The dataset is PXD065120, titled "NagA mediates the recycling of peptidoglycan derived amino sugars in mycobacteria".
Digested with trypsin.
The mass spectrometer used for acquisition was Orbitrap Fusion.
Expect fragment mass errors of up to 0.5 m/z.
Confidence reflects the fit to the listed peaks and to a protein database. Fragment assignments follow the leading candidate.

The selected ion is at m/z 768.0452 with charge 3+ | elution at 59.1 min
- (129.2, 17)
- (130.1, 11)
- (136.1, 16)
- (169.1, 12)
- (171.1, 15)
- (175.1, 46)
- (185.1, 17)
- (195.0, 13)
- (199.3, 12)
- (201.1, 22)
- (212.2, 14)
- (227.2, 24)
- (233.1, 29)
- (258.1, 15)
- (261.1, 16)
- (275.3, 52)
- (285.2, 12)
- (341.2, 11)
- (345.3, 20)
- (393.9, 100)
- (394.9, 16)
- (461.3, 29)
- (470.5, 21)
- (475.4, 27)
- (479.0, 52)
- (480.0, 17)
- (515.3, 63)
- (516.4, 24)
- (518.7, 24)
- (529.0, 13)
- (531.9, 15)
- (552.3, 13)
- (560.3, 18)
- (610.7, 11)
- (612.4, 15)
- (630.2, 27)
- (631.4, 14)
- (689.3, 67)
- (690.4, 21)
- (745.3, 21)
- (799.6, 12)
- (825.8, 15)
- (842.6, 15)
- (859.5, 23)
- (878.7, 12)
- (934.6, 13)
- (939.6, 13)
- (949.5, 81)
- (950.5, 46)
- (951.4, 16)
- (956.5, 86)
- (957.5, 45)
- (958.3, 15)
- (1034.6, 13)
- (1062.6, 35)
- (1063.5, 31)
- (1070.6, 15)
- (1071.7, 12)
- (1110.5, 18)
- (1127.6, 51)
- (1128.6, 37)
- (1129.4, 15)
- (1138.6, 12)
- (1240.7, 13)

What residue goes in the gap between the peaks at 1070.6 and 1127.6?
Difference 57.0, in line with glycine (G) (residue mass 57.0).

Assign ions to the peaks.
175.1	y1
345.3	y3
515.3	y5
745.3	y7
859.5	y8
956.5	y9
479.0	y9(2+)
1070.6	y10
1127.6	y11
1240.7	y12
275.3	b2
461.3	b4
560.3	b5
689.3	b6
393.9	b7(2+)
949.5	b8
475.4	b8(2+)
1062.6	b9
531.9	b9(2+)
1034.6	a9
136.1	Imm-Y
516.4	y5 iso1
690.4	b6 iso1
950.5	b8 iso1
957.5	y9 iso1
1071.7	y10 iso1
1128.6	y11 iso1

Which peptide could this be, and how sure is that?
1) HHGEVEPYILGNPNDDGLGIR, 99%

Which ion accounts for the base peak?
The peak at m/z 393.9 is assigned to b7(2+), which represents the first 7 residues (HHGEVEP), charge 2+.